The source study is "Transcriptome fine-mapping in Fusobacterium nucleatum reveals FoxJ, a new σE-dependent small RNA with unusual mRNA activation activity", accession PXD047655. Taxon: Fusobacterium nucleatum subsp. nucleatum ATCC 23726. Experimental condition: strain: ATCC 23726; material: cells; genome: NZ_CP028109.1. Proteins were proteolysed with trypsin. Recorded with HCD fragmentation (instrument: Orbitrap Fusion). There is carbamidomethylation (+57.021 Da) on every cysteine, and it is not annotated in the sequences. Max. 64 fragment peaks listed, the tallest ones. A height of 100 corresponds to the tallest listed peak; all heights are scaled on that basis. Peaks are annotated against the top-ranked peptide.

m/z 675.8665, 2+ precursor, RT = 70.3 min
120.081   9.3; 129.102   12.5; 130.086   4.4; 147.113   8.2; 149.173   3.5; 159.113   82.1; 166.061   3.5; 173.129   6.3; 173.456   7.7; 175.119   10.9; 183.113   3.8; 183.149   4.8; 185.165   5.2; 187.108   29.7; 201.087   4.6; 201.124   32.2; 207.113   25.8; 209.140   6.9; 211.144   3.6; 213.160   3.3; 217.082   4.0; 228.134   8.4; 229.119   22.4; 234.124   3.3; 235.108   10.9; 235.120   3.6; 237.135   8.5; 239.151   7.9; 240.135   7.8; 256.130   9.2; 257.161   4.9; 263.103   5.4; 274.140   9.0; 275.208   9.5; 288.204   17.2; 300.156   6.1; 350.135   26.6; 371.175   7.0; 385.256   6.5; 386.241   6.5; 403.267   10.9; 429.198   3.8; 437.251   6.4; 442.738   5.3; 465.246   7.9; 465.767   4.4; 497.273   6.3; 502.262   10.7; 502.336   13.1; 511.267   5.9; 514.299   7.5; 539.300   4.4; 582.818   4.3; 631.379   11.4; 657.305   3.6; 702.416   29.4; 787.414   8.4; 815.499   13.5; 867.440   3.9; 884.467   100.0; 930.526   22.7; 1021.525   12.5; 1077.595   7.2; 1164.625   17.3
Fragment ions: [(159.113, "a2"), (187.108, "b2"), (702.416, "y6"), (350.135, "internal SFD"), (930.526, "y8"), (1164.625, "y10"), (815.499, "y7"), (502.336, "y4"), (129.102, "y1-18"), (631.379, "y5"), (403.267, "y3"), (275.208, "y2"), (120.081, "immonium F"), (256.130, "b3-18"), (274.140, "b3"), (147.113, "y1"), (1077.595, "y9"), (386.241, "y3-17"), (385.256, "y3-18"), (300.156, "internal DIA"), (130.086, "y1-17"), (539.300, "y9^2+"), (465.767, "y8^2+"), (582.818, "y10^2+"), (429.198, "internal DIAE")]
Matches:
  SVSFDIAEVQKK | high
Monoisotopic mass: 1349.7191 Da
Precursor error: -0.5 ppm
Cleavages seen: 10 of 11
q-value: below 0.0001
Residues the ladder does not order: S1-V2